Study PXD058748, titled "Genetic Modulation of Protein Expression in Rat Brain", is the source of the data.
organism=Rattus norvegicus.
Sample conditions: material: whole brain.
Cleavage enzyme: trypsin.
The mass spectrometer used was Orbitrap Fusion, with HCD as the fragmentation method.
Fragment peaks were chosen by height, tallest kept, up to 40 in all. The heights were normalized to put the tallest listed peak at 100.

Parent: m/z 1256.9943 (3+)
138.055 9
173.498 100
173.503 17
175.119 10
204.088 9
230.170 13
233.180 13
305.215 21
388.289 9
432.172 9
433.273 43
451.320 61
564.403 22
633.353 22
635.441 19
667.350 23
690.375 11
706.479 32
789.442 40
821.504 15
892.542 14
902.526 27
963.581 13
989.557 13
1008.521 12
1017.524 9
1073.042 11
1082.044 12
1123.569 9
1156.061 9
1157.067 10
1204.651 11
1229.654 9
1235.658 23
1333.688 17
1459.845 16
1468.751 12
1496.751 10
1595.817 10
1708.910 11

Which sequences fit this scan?
(tmtpro)-QAEGVLSSQEYVLSHTEM(ox)PGTLQAADAAIK(tmtpro)
Match confidence: confident, 99%

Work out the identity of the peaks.
305.215 tag ion | 432.172 int(SSQE) | 433.273 b(1) | 451.320 y(1) | 564.403 y(2) | 633.353 b(3) | 635.441 y(3) | 690.375 b(4) | 706.479 y(4) | 789.442 b(5) | 821.504 y(5) | 892.542 y(6) | 902.526 b(6) | 963.581 y(7) | 989.557 b(7) | 1008.521 b(16)-H2O^2 | 1017.524 b(16)^2 | 1073.042 b(17)-H2O^2 | 1082.044 b(17)^2 | 1204.651 b(9) | 1235.658 parent-CH4SO^3 | 1333.688 b(10) | 1459.845 y(12) | 1468.751 a(11) | 1496.751 b(11) | 1595.817 b(12) | 1708.910 b(13)

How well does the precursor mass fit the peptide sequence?
m/z (calc) = 1256.9918; error = +2.0 ppm.

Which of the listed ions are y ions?
y1, y2, y3, y4, y5, y6, y7 and y12.

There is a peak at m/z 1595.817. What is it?
Peak m/z 1595.817 -> b(12): the first 12 residues (QAEGVLSSQEYV), charge 1+.